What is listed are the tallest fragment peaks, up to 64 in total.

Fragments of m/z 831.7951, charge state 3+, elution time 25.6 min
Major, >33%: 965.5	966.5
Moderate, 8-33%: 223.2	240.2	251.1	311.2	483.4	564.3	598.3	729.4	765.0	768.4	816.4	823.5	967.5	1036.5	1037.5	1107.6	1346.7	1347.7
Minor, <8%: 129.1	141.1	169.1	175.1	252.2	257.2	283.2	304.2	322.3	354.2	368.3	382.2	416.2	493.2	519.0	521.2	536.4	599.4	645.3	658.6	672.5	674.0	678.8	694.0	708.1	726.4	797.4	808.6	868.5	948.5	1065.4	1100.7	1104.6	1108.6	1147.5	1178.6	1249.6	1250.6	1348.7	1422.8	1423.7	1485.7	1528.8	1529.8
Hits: {"HLAK[Carbamyl]APAKESAPAAAAPAAQPALAAR": "55%", "HLAKAPAK[Carbamyl]ESAPAAAAPAAQPALAAR": "30%"}
These differ only in where the modification sits.
Precursor neutral mass: 2492.363 Da
Assignments for the leading candidate:
* 175.1 = y1
* 223.2 = a2
* 251.1 = b2
* 304.2 = b3-H2O
* 322.3 = b3
* 483.4 = y10++
* 493.2 = b4
* 519.0 = y11++
* 564.3 = b5
* 598.3 = y6
* 599.4 = y6 iso1
* 674.0 = y15++
* 694.0 = b14++
* 726.4 = y7
* 729.4 = b15++
* 765.0 = b16++
* 797.4 = y8
* 868.5 = y9
* 965.5 = y10
* 966.5 = y10 iso1
* 1036.5 = y11
* 1037.5 = y11 iso1
* 1107.6 = y12
* 1108.6 = y12 iso1
* 1147.5 = b11
* 1249.6 = y14
* 1346.7 = y15
* 1347.7 = y15 iso1
* 1528.8 = b16
* 1529.8 = b16 iso1

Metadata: The protease used was trypsin. Run on Orbitrap Fusion, fragmented with HCD. Fragment tolerance: 0.5 m/z.